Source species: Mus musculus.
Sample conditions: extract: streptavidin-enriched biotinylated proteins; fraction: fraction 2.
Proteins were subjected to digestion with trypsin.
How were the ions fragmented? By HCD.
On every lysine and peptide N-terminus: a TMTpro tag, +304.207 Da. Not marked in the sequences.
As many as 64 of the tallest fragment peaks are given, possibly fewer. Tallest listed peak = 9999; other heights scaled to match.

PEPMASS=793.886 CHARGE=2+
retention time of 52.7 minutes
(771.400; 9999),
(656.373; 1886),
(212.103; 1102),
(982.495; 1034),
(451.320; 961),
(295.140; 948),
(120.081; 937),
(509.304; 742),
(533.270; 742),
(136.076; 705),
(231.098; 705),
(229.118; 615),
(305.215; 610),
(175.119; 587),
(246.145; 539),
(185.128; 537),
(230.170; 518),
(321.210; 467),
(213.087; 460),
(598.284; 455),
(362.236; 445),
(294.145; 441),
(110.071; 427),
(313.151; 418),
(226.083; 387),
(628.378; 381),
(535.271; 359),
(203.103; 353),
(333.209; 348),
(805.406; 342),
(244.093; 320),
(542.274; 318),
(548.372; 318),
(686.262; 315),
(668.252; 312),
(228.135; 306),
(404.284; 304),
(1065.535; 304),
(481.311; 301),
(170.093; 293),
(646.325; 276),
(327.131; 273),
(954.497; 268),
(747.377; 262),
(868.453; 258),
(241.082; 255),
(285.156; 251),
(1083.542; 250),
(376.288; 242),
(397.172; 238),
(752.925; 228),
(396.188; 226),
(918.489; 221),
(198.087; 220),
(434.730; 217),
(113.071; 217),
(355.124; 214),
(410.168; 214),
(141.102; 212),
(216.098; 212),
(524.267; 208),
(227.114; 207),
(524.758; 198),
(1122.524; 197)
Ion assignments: 246.145 = y2; 362.236 = b1; 509.304 = b2; 656.373 = b3; 771.400 = b4; 868.453 = b5; 982.495 = b6; 1083.542 = b7; 228.135 = y2-H2O; 229.118 = y2-NH3; 1065.535 = b7-H2O; 481.311 = a2; 628.378 = a3; 954.497 = a6; 198.087 = internal NT-H2O; 203.103 = internal TE-CO; 212.103 = internal PN; 213.087 = internal DP; 216.098 = internal NT; 226.083 = internal EN-H2O; 231.098 = internal TE; 244.093 = internal EN; 295.140 = internal PNT-H2O; 313.151 = internal PNT; 327.131 = internal DPN; 410.168 = internal FFD; 120.081 = imm(F); 305.215 = intact tag
Proposed peptide: GFFDPNTEENL (confidence 0.99)
Calculated monoisotopic mass: 1585.7585 Da | Share of listed intensity explained: 66% | Cleavages seen: 8 of 10 | Peptide ends: one end was not made by the enzyme